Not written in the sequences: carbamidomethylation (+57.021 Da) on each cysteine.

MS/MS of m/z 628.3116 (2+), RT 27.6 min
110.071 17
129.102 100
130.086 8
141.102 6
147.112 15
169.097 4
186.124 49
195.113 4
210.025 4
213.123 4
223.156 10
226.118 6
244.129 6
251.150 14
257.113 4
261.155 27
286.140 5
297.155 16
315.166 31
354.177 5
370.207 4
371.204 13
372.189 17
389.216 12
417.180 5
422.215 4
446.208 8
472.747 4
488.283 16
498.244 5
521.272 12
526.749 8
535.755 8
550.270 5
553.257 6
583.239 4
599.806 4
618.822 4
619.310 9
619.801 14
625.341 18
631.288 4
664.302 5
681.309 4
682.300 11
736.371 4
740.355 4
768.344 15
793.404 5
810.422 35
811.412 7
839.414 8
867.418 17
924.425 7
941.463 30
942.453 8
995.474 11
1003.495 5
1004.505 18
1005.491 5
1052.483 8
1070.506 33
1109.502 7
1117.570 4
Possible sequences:
  GKEMGQHVQNK, probability 99%
Modifications: none | Theoretical neutral mass: 1254.6139 Da | Mass error: -4.2 ppm | Matched intensity: 77% | Backbone bonds with an ion: 9 of 10 | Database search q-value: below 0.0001 | Protein match: Oleosin 21.2 kDa (At5g40420, Q39165) | Location: 160-170 | Observed mass: 1254.609 Da | Stretches of unproven order: G5-Q6
Assignments: {"Imm-H": 110.071, "y1-H2O": 129.102, "y1-NH3": 130.086, "y1": 147.112, "b2-NH3": 169.097, "b2": 186.124, "y2-NH3": 244.129, "y2": 261.155, "b3-H2O": 297.155, "b3": 315.166, "y3-H2O": 371.204, "y3-NH3": 372.189, "y3": 389.216, "int(GQHV)": 422.215, "b4": 446.208, "y4": 488.283, "b9^2": 498.244, "y9-H2O^2": 526.749, "y9^2": 535.755, "y10^2": 599.806, "p-H2O^2": 619.310, "p-NH3^2": 619.801, "y5": 625.341, "b6": 631.288, "y6-NH3": 736.371, "a7": 740.355, "b7": 768.344, "y7-NH3": 793.404, "y7": 810.422, "a8": 839.414, "b8": 867.418, "y8-NH3": 924.425, "y8": 941.463, "b9": 995.474, "y9-H2O": 1052.483, "y9": 1070.506, "b10": 1109.502}

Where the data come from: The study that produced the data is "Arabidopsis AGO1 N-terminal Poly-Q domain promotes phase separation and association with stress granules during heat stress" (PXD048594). The biological material was derived from Arabidopsis thaliana. The protein sample was treated with trypsin for digestion. Instrument used: Q Exactive Plus.